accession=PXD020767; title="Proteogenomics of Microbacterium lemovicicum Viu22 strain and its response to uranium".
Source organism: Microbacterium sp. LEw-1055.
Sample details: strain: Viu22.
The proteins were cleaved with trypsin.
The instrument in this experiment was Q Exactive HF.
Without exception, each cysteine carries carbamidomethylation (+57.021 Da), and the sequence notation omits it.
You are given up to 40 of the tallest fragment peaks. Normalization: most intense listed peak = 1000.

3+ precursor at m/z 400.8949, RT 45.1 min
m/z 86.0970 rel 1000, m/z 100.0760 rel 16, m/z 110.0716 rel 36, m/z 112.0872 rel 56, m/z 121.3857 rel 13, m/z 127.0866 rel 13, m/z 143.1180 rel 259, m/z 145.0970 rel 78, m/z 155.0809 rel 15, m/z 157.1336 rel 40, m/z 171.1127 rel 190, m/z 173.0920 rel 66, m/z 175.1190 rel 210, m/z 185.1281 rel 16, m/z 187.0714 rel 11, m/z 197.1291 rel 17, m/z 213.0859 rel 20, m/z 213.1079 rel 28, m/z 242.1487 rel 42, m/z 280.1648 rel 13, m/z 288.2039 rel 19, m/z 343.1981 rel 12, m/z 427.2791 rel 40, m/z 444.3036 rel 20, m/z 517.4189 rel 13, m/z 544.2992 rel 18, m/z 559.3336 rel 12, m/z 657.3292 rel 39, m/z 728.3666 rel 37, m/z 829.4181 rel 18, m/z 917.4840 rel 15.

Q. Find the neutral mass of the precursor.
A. 1199.663 Da; that is (m/z − 1.00728) times 3.

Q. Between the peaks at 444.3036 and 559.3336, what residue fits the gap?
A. The two peaks differ by 115.0300; this matches aspartate (D), residue mass 115.0269.

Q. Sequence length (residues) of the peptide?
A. Number of residues: 11.

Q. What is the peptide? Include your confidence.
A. IGLATADDIRR, 99%

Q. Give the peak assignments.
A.
immonium L/I: 86.0970
immonium R-NH3: 112.0872
a2: 143.1180
internal AT-CO: 145.0970
internal AT-H2O: 155.0809
internal LA-CO: 157.1336
b2: 171.1127
internal AT: 173.0920
y1: 175.1190
internal LA: 185.1281
internal AD: 187.0714
internal GLA: 242.1487
y4^2+: 280.1648
internal GLAT: 343.1981
y3-NH3: 427.2791
y3: 444.3036
y10^2+: 544.2992
y4: 559.3336
y5-NH3: 657.3292
y6-NH3: 728.3666
y7-NH3: 829.4181
y8: 917.4840

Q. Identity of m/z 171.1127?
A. m/z 171.1127 corresponds to b2, i.e. the first 2 residues (IG), charge 1+.